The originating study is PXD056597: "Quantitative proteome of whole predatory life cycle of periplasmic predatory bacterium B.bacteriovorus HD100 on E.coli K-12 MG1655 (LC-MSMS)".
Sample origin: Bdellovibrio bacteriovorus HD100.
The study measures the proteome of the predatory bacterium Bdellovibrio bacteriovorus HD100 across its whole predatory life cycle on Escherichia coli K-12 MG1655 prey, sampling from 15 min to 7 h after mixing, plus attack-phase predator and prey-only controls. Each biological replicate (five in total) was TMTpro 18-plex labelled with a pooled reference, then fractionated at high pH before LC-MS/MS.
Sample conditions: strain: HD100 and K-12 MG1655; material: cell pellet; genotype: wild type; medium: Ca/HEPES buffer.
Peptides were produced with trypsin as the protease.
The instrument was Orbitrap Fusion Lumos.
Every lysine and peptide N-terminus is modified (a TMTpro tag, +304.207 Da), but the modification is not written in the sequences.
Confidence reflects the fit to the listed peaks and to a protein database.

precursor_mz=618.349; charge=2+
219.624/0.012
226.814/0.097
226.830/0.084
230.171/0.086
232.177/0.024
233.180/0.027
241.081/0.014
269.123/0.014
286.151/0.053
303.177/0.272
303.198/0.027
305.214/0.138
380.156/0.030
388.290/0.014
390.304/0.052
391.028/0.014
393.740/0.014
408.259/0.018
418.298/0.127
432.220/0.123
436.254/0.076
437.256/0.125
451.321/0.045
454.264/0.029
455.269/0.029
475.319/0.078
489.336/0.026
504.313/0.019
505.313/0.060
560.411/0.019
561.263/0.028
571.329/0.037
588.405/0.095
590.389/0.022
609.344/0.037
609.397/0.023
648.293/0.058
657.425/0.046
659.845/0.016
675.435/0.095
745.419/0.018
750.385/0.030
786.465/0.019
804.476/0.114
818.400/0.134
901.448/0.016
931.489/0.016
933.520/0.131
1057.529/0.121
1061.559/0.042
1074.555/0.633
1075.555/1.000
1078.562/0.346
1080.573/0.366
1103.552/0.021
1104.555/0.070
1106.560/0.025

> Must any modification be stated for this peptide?
No modification to report.

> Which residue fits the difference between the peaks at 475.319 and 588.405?
With a residue mass of 113.084, leucine or isoleucine (L/I) matches the gap of 113.086.

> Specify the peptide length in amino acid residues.
The peptide has 8 residues.

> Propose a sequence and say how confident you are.
- LGLSEEQR (confidence 99%)

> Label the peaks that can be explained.
y2 at 303.18, y3 at 432.22, y4 at 561.26, y5 at 648.29, y7 at 818.40, b1 at 418.30, b2 at 475.32, b3 at 588.41, b4 at 675.44, b5 at 804.48, b6 at 933.52, y2-17 at 286.15, b4-18 at 657.43, b5-18 at 786.47, a1 at 390.30, a3 at 560.41, p-18^2 at 609.34, tag ion at 305.21

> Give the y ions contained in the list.
y2, y3, y4, y5 and y7.

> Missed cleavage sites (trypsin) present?
None.

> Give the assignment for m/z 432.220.
The ion y3 accounts for m/z 432.220: the last 3 residues (EQR), charge 1+.

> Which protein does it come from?
Hypthetical protein (Bd2100, Q6MLB4), residues 324 to 331.